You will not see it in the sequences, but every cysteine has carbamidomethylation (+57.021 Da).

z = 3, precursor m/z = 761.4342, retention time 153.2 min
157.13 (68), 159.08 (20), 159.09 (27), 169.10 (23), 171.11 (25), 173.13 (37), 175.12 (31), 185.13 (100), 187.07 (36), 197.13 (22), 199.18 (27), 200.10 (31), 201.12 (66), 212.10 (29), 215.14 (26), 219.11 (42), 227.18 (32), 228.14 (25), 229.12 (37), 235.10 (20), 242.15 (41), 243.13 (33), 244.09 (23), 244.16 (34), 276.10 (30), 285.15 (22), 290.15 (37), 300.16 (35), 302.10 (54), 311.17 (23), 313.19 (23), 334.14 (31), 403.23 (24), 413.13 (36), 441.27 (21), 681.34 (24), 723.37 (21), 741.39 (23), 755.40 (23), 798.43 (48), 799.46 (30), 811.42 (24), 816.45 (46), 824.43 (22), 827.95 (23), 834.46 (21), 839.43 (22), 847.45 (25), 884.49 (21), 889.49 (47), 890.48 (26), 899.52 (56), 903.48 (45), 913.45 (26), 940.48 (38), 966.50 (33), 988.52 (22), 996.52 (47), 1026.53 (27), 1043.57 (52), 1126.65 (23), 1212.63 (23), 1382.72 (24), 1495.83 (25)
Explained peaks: 403.23 y4; 899.52 y9; 1126.65 y12; 229.12 b2; 300.16 b3; 1043.57 b11; 723.37 b8-17; 1026.53 b11-17; 201.12 a2
Proposed peptide: VEAGANVVVFGLGGIGLNVIQGAK
Chance of being right: 0.90
Modified residues: none
Elemental formula: C103H172N28O30
Mass error: +0.6 ppm
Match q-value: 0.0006
From protein: S-(hydroxymethyl)glutathione dehydrogenase (frmA, Q1LDY0)
Position in protein: 184-207
Species: Cupriavidus metallidurans
Order not fixed by the main ion series: V1-E2, G4-G11, G13-I15, G16-I20, Q21-K24

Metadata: The specimen is from Cupriavidus metallidurans CH34. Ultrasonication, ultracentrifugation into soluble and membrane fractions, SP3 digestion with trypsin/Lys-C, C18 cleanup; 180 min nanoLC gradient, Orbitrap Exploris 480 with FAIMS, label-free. Recorded for this sample: medium: Tris-buffered mineral salt medium with sodium gluconate. The enzyme used for digestion was trypsin. Recorded with HCD fragmentation (instrument: Orbitrap Exploris 480).